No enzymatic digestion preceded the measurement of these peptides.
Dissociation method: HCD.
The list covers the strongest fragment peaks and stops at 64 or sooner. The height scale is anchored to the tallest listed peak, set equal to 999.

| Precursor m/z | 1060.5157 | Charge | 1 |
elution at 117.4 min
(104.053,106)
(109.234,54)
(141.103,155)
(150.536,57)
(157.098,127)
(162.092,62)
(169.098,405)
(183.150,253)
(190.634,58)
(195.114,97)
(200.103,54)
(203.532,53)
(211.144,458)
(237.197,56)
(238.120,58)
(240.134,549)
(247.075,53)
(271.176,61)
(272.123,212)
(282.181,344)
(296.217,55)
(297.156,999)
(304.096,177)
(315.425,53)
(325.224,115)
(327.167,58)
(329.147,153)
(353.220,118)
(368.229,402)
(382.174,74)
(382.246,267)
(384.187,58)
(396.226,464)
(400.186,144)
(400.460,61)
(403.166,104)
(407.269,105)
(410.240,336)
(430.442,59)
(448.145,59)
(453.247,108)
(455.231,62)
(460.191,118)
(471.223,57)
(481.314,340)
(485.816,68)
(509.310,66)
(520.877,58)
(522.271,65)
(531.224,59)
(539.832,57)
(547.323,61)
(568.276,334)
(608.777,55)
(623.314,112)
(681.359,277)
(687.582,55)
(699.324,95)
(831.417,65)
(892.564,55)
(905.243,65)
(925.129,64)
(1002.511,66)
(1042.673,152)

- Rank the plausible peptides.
  LPAAGVGDMVM
Match confidence: 98%

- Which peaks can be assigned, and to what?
  immonium M 104.05, a2 183.15, int. AAG 200.10, b2 211.14, int. PAA 240.13, int. VGD 272.12, b3 282.18, int. PAAG 297.16, int. GDM 304.10, a4 325.22, int. GVGD 329.15, b4 353.22, a5 382.25, int. PAAGV 396.23, int. VGDM 403.17, b5 410.24, int. PAAGVG 453.25, a6 481.31, b6 509.31, b8 681.36

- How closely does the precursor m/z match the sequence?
  The theoretical value, m/z 1060.5166, yields a relative error of -0.8 ppm.

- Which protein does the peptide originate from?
  Large ribosomal subunit protein uL14 (RPL23, P62829), residues 52 to 62.

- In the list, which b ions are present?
  b2, b3, b4, b5, b6 and b8.